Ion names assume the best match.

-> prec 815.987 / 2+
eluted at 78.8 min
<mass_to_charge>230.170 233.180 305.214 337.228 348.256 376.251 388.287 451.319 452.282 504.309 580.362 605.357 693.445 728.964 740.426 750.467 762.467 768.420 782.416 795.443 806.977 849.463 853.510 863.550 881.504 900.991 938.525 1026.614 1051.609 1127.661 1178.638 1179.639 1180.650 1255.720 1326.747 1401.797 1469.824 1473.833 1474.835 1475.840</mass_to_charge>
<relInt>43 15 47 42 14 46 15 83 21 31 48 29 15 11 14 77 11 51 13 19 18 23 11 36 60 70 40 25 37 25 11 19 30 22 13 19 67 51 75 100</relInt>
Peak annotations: 451.319 = y1+ +K[TMTpro], 580.362 = y2+ +E, 693.445 = y3+ +I, 750.467 = y4+ +G, 863.550 = y5+ +L, 1026.614 = y6+ +Y, 1127.661 = y7+ +T, 1255.720 = y8+ +Q, 376.251 = b1+ +[TMTpro]-A, 504.309 = b2+ +Q, 605.357 = b3+ +T, 768.420 = b4+ +Y, 881.504 = b5+ +L, 938.525 = b6+ +G, 1051.609 = b7+ +I, 1180.650 = b8+ +E, 348.256 = a1+, 740.426 = a4+, 853.510 = a5+, 806.977 = precursor-H2O++, 305.214 = cleaved tag
Sequence: [TMTpro]-AQTYLGIEK[TMTpro] - 99%
Chemical formula: C62[13C]14H125N13[15N]4O21; Share of listed intensity explained: 54%; Bond coverage: 8 of 8; Taxon: Homo sapiens; Observed mass: 1629.959 Da; Order not shown by the fragments: none

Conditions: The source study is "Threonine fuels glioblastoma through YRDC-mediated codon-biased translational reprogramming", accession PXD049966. The origin of the sample is Homo sapiens. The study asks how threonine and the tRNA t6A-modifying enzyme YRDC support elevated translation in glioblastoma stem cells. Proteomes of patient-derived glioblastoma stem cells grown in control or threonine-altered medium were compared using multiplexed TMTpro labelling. Recorded for this sample: strain: GSC456; material: glioblastoma stem cells; health: glioblastoma; fraction: 04. The protease here was trypsin. MS/MS on Orbitrap Fusion Lumos, fragmentation by HCD.